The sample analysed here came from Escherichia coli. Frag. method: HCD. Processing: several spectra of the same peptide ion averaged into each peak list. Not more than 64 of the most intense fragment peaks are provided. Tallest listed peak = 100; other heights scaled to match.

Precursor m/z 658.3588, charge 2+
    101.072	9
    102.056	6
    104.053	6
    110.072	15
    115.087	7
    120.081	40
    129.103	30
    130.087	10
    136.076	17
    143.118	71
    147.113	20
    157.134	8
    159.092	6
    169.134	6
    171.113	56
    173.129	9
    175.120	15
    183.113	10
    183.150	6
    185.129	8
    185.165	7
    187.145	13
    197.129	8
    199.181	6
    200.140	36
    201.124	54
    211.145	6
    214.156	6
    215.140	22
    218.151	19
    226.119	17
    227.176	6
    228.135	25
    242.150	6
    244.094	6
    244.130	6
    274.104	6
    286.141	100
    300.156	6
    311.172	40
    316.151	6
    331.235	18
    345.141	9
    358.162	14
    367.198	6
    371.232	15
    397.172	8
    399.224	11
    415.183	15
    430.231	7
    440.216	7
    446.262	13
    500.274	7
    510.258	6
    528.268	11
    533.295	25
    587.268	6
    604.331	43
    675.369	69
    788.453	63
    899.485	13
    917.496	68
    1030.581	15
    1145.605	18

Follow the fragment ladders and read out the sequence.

For the precursor at m/z 658.3588 in charge state 2+, the neutral mass is 1314.703 Da.

Series: y; read from: C-terminus; start: water plus a proton (19.018):
y1 147.113: +128.095 = K
y2 218.151: +71.038 = A
y3 331.235: +113.084 = L/I
y4 446.262: +115.027 = D
y5 533.295: +87.033 = S
y6 604.331: +71.036 = A
y7 675.369: +71.038 = A
y8 788.453: +113.084 = L/I
y9 917.496: +129.043 = E
y10 1030.581: +113.085 = L/I
y11 1145.605: +115.024 = D
Last y -> MH+ (whole peptide): 170.11 = maybe A + V, or G + L/I; order not shown

b series, N-terminal end first, starting from the mass of a proton (1.007):
b2 171.113: +170.106 = maybe A + V, or G + L/I; order not shown
b3 286.141: +115.028 = D
b4 399.224: +113.083 = L/I
b5 528.268: +129.044 = E

Sequence with mass gaps: {170.106}DLELAASDLAK. Each L may be isoleucine.

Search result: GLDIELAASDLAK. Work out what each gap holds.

GL weighs 170.106, for the gap of 170.106.
Its calculated mass is 1314.703 Da, and the precursor gives 1314.703.

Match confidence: confident
Peaks accounted for: 147.11 y1+, 218.15 y2+, 331.24 y3+, 446.26 y4+, 533.30 y5+, 604.33 y6+, 675.37 y7+, 788.45 y8+, 917.50 y9+, 1030.58 y10+, 1145.61 y11+, 171.11 b2+, 286.14 b3+, 399.22 b4+, 528.27 b5+, 129.10 y1-H2O+, 130.09 y1-NH3+, 200.14 y2-H2O+, 201.12 y2-NH3+, 899.49 y9-H2O+, 510.26 b5-H2O+, 143.12 a2+, 371.23 a4+, 500.27 a5+, 157.13 int LA-CO, 185.13 int LA, 274.10 int ASD, 300.16 int DLA, 316.15 int SDL, 345.14 int AASD, 358.16 int DIE, 102.06 immonium E